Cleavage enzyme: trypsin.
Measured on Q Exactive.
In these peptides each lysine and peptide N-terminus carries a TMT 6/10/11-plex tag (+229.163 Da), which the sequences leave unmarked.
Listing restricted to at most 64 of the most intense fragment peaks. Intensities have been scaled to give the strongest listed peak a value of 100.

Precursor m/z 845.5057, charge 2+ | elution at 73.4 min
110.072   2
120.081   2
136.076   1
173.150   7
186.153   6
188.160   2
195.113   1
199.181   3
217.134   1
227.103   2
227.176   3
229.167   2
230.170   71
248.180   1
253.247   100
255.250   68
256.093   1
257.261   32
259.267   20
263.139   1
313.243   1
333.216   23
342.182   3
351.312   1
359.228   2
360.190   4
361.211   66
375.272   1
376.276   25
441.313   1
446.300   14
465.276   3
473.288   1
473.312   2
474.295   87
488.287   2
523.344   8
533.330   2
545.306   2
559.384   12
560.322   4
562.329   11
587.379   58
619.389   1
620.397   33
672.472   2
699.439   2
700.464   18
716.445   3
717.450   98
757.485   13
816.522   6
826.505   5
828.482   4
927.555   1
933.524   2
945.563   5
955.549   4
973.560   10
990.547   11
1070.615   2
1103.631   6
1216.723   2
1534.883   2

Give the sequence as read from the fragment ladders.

Precursor at m/z 845.5057 and 2+, hence neutral mass 1688.997 Da.

y series (read from the C-terminus; start 19.018, water plus a proton):
y1 376.276: +357.258 = K(+229.16)
y2 523.344: +147.068 = F
y3 620.397: +97.053 = P
y4 717.450: +97.053 = P
y6 933.524: +216.074 = a gap (could be C + L/I, or D + T, or E + S, in either order)
y7 990.547: +57.023 = G
y8 1103.631: +113.084 = L/I
y9 1216.723: +113.092 = L/I
What remains between the final y ion and the whole peptide (MH+)? 473.28 = a gap (could be F + P, or L/I + M, after taking off the terminal +229.16, in either order)

b series read N-terminus first; origin at a proton (1.007):
b1 361.211: +360.204 = M with the terminal +229.16
b2 474.295: +113.084 = L/I
b3 587.379: +113.084 = L/I
b4 700.464: +113.085 = L/I
b5 757.485: +57.021 = G
b7 973.560: +216.075 = a gap (could be C + L/I, or D + T, or E + S, in either order)
b8 1070.615: +97.055 = P
Between the last b ion and the whole peptide (MH+ - H2O): 601.38 = a gap (residues unknown)

Partial sequence: MLLLG{216.075}PPFK. Mass does not tell L from I, so L stands for either.

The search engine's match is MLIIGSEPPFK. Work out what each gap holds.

216.075: SE, 216.075 by calculation
Its calculated mass is 1688.994 Da, and the precursor gives 1688.997.

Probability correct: 99%
Explained peaks: {"immonium F": 120.081, "internal-PP": 195.113, "internal-LI-CO": 199.181, "internal-EP": 227.103, "internal-LI": 227.176, "cleaved tag": 230.170, "a1": 333.216, "internal-PPF": 342.182, "b1": 361.211, "y1": 376.276, "a2": 446.300, "b2": 474.295, "y2": 523.344, "a3": 559.384, "b3": 587.379, "y3": 620.397, "a4": 672.472, "y4-H2O": 699.439, "b4": 700.464, "y4": 717.450, "b5": 757.485, "b6-H2O": 826.505, "y5-H2O": 828.482, "y6": 933.524, "a7": 945.563, "b7-H2O": 955.549, "b7": 973.560, "y7": 990.547, "b8": 1070.615, "y8": 1103.631, "y9": 1216.723}